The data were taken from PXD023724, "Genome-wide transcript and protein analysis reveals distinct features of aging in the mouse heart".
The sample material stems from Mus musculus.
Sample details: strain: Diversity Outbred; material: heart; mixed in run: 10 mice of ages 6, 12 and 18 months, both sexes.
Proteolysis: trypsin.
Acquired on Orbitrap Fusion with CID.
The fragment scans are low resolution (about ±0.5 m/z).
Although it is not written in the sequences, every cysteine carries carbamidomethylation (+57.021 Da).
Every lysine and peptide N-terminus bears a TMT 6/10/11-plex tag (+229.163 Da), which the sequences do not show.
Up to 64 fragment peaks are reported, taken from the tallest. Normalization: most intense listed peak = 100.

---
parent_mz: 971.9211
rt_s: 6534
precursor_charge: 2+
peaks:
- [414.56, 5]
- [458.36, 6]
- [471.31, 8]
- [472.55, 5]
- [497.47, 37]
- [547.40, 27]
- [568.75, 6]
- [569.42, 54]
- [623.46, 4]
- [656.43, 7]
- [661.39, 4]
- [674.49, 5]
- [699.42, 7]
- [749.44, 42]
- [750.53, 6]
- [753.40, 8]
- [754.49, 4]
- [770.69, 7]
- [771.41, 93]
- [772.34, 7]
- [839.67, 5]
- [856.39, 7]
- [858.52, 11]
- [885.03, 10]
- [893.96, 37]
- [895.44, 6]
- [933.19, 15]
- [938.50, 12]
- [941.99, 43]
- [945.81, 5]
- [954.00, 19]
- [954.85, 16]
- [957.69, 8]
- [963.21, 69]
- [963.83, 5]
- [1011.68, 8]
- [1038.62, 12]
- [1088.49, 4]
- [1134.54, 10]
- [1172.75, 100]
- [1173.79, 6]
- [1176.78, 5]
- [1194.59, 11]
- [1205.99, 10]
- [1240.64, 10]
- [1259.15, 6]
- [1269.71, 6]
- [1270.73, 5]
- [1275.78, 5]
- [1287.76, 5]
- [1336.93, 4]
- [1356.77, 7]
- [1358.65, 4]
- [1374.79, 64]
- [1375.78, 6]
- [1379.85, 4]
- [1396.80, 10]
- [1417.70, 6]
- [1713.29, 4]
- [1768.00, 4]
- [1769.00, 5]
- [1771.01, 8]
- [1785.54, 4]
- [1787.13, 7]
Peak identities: 839.67 y7, 1172.75 y9, 1287.76 y10, 1374.79 y11, 569.42 b3, 656.43 b4, 771.41 b5, 957.69 b6, 1417.70 b10, 1769.00 b13, 623.46 y5-NH3, 1269.71 y10-H2O, 1356.77 y11-H2O, 414.56 b2-H2O, 753.40 b5-H2O, 1275.78 a9, 963.21 parent-H2O²⁺, 754.49 b5-H2O M+1, 772.34 b5 M+1, 1173.79 y9 M+1, 1375.78 y11 M+1
Proposed peptide: AMDSDWFAQNYMGR with a sodium ion in place of a proton (+21.982 Da); the site is not settled, highly likely, 90%
Source protein: Trifunctional enzyme subunit beta, mitochondrial (Hadhb, Q99JY0); Neutral mass: 1941.828 Da